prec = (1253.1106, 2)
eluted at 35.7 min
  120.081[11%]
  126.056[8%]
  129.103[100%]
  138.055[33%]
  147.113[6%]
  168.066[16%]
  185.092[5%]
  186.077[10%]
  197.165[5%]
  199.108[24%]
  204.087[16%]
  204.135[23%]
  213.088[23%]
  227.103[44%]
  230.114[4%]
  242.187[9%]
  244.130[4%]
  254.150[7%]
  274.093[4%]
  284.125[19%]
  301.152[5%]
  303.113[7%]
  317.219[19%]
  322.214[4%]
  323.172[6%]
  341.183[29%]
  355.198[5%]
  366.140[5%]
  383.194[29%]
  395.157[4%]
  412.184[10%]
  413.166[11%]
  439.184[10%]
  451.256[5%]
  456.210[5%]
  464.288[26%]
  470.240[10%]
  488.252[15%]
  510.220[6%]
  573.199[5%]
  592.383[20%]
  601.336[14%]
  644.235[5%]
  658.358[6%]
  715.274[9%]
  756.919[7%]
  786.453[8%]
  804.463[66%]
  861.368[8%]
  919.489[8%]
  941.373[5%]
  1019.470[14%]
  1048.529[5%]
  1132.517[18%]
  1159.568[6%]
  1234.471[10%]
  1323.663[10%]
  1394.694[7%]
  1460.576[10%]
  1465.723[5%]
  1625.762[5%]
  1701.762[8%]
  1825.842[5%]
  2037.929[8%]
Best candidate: LKPEPDAQ[Deamidated]C[Carbamidomethyl]AAFQEDPDKFLGK, 98%
PTMs: deamidation on Q8 and carbamidomethylation on C9
Chemical formula: C111H169N27O37S
Bond coverage: 15 of 21
Neutral mass: 2504.207 Da
Order not fixed by the main ion series: L1-K2, P3-E4, P5-D6, A7-Q8, F12-Q13, P16-D17
Assignments: 120.081 immonium F, 129.103 y1-H2O, 147.113 y1, 204.135 y2, 242.187 b2, 284.125 int. PDA, 303.113 int. C[Carbamidomethyl]AA, 317.219 y3, 322.214 b3-NH3, 341.183 int. PDK, 355.198 int. KPE, 413.166 int. EPDA, 439.184 int. PEPD, 451.256 b4-NH3, 456.210 int. DPDK, 464.288 y4, 488.252 int. PDKF, 510.220 int. PEPDA, 573.199 int. PDAQ[Deamidated]C[Carbamidomethyl], 592.383 y5, 601.336 int. PDKFL, 644.235 int. PDAQ[Deamidated]C[Carbamidomethyl]A, 658.358 int. PDKFLG, 786.453 y7-H2O, 804.463 y7, 919.489 y8, 1019.470 y18++, 1048.529 y9, 1132.517 y20++, 1159.568 y10-NH3, 1323.663 y11, 1394.694 y12, 1465.723 y13, 1625.762 y14, 1701.762 b15, 1825.842 y16, 2037.929 y18

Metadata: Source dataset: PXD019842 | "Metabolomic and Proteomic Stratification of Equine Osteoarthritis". The sample analysed here came from Equus caballus. The sample: material: synovial fluid; extract: native (no depletion). The proteins had been digested by trypsin. Acquisition was done on Q Exactive.